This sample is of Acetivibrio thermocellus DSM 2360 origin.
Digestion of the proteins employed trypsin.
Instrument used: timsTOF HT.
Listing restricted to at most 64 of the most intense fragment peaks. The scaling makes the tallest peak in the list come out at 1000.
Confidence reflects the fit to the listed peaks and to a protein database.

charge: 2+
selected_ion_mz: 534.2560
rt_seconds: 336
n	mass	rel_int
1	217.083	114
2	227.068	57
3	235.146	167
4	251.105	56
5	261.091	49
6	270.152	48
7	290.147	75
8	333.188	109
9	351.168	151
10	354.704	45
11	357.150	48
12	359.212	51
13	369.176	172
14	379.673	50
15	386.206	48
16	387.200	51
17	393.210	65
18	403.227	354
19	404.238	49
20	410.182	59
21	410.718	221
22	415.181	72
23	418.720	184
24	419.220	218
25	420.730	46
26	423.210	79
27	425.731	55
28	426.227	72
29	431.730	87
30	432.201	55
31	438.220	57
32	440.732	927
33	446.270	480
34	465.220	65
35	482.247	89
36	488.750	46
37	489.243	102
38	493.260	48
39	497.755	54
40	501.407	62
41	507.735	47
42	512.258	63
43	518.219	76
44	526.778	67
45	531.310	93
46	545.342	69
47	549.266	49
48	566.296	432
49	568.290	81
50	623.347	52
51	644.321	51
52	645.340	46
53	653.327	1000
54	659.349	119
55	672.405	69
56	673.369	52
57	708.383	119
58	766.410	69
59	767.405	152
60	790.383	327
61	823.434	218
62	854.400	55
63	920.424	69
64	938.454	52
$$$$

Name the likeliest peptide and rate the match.
EDGLSYIDR (confident)

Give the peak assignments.
y2: 290.15
y3: 403.23
y4: 566.30
y5: 653.33
y6: 766.41
y7: 823.43
y8: 938.45
b4: 415.18
y3-17: 386.21
y4-17: 549.27
b2-18: 227.07
a2: 217.08

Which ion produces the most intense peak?
The signal at m/z 653.327 is annotated y5: the last 5 residues (SYIDR), charge 1+.

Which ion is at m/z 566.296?
Identity of m/z 566.296: y4 - the last 4 residues (YIDR), charge 1+.

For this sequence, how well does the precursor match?
Calc. m/z 534.2538, error +4.1 ppm.